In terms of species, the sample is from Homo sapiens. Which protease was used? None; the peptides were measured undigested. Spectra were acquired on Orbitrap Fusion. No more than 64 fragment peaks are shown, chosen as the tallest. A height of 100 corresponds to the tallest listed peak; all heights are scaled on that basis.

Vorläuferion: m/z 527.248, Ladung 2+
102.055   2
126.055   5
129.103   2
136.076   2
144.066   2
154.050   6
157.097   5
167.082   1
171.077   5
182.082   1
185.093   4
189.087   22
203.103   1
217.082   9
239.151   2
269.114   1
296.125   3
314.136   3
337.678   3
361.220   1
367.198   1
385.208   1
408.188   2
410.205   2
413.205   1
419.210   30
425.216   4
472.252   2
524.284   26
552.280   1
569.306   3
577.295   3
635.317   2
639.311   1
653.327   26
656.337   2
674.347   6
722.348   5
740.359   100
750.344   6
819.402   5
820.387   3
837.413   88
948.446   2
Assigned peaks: 182.082 is y1 +Y | 269.114 is y2 +S | 425.216 is y3 +R | 524.284 is y4 +V | 653.327 is y5 +E | 740.359 is y6 +S | 837.413 is y7 +P | 419.210 is y7^2 | 217.082 is b2 +SE | 314.136 is b3 +P | 408.188 is y3-NH3 | 635.317 is y5-H2O | 722.348 is y6-H2O | 819.402 is y7-H2O | 820.387 is y7-NH3 | 410.205 is y7-H2O^2 | 948.446 is y8-H2O | 296.125 is b3-H2O | 189.087 is a2 | 157.097 is internal-PS-CO | 167.082 is internal-PS-H2O | 185.093 is internal-PS | 413.205 is internal-PSEV | 472.252 is internal-SEVR | 569.306 is internal-PSEVR | 656.337 is internal-PSEVRS | 102.055 is E immonium | 136.076 is Y immonium
Top candidate: SEPSEVRSY
Chance of being right: 0.99
Other possibilities: none found
Modified residues: none
Elemental formula: C44H68N12O18
Calculated mass: 1052.4775 Da
Bonds covered: 7 of 8
Species: Homo sapiens
Neutral mass: 1052.481 Da
Residues whose order the peaks leave open: S1-E2